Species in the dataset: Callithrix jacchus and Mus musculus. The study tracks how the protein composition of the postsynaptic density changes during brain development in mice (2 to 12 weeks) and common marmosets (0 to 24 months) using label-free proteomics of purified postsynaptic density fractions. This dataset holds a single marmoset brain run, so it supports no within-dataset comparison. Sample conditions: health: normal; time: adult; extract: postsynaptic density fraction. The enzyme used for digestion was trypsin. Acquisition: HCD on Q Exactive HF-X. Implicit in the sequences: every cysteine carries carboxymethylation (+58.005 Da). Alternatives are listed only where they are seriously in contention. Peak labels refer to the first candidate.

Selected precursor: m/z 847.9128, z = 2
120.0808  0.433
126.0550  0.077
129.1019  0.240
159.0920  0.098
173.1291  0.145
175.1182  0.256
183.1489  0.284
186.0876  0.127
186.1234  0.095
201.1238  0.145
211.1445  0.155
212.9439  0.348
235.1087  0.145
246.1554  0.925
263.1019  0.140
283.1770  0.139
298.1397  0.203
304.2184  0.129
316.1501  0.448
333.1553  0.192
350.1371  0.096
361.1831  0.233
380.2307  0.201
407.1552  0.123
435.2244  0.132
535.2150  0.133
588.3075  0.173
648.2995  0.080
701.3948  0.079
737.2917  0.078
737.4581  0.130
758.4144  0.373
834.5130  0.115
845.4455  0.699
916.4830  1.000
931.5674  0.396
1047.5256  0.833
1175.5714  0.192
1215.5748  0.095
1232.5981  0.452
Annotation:
- imm. F, 120.0808
- a2, 173.1291
- y1, 175.1182
- internal GQ, 186.0876
- b2, 201.1238
- internal DF-CO, 235.1087
- y2, 246.1554
- internal DF, 263.1019
- b3-H2O, 298.1397
- b3, 316.1501
- internal FGQ, 333.1553
- internal SDF, 350.1371
- y3, 361.1831
- internal SDFG, 407.1552
- y5, 588.3075
- b6, 648.2995
- y6, 701.3948
- y7, 758.4144
- y8, 845.4455
- y9, 916.4830
- y10, 1047.5256
- y11, 1175.5714
- y12-NH3, 1215.5748
- y12, 1232.5981
Best match: ISDFGQMASGLNIDAR 0.99
Calculated monoisotopic mass: 1693.8094 Da
Precursor mass error: +1.0 ppm
Bond coverage: 13 of 15
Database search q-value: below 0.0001
Taxon: Callithrix jacchus
Measured neutral mass: 1693.811 Da